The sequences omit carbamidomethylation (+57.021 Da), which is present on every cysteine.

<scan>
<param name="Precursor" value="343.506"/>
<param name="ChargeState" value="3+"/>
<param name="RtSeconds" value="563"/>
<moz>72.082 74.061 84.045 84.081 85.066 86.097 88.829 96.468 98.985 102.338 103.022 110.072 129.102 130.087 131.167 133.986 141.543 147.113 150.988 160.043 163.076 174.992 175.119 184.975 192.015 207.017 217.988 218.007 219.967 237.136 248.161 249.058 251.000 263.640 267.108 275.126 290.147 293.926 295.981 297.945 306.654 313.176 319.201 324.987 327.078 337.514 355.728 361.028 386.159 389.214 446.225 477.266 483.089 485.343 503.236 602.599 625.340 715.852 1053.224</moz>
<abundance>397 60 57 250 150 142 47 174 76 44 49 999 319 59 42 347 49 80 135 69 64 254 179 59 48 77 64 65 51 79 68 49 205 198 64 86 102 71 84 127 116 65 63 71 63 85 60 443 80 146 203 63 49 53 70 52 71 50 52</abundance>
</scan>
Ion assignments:
72.08: V immonium
84.05: E-H2O immonium
110.07: H immonium
175.12: y1
263.64: y4++
275.13: b2
290.15: y2
313.18: y5++
386.16: b3-H2O
389.21: y3
446.23: y7++
503.24: b4
625.34: y5
Potential peptides:
1. HHEVHVDR, 0.99
PTMs: none; Chemical formula: C43H65N17O13; Explained intensity: 36%; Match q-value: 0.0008; Organism: Pristionchus pacificus; Order not shown by the fragments: none

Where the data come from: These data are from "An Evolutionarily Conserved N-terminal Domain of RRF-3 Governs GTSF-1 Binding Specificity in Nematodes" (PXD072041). Species listed for the study: Caenorhabditis briggsae and Pristionchus pacificus. Conditions of this sample: material: whole animals (gravid adults); genotype: wild type; treatment: IgG control (rabbit IgG); time: adult; extract: immunoprecipitation. Digestion: trypsin. Mass spectrometer Q Exactive Plus, fragmentation HCD.